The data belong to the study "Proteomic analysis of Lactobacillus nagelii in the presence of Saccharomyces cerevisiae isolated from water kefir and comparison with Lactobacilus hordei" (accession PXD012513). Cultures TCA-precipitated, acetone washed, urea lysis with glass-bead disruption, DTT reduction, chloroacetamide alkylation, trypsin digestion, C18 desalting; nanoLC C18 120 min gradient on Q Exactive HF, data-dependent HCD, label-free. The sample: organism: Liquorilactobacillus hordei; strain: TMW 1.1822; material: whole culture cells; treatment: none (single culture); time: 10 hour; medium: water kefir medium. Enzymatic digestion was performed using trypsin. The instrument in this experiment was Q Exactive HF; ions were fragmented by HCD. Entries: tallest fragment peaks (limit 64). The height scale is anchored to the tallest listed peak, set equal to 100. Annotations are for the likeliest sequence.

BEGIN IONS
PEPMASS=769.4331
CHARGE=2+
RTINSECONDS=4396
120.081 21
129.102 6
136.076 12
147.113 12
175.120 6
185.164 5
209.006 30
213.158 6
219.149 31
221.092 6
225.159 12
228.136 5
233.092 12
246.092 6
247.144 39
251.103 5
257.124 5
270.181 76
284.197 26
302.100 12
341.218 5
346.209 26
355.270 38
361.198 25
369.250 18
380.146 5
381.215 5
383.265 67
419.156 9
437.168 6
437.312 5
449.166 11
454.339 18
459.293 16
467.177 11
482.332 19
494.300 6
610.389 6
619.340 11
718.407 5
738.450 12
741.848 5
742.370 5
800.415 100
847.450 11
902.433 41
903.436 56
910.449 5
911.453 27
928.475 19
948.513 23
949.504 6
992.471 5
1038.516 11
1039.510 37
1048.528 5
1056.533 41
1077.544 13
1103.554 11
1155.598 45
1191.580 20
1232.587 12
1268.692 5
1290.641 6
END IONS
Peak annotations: y1 +K 147.113, y3 +AQ 346.209, y4 +I 459.293, y7 +PED 800.415, y8 +Q 928.475, y9 +Q 1056.533, y10 +V 1155.598, y11 +L 1268.692, b3 +VGL 270.181, b4 +L 383.265, b5 +V 482.332, b6 +Q 610.389, b7 +Q 738.450, y8-NH3 911.453, y9-H2O 1038.516, y9-NH3 1039.510, a2 129.102, a4 355.270, a5 454.339, internal LV-CO 185.164, internal LV 213.158, internal VQ 228.136, internal QQ 257.124, internal GLL 284.197, internal LVQ 341.218
Likeliest peptide: VGLLVQQPEDIAQK
Probability correct: 99%
Lower-ranked matches: none close
Modified residues: none; Chemical formula: C68H116N18O22; Precursor mass error: +0.3 ppm; Backbone bonds with an ion: 8 of 13; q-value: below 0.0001; Protein's organism: Liquorilactobacillus hordei; Observed mass: 1536.852 Da
Further peaks fit a co-eluting peptide: VFVNETEVTTEIR (2+), giving y1 175.120, b2 247.144, y5 619.340, y6 718.407, y7 847.450, y9 1077.544, y10 1191.580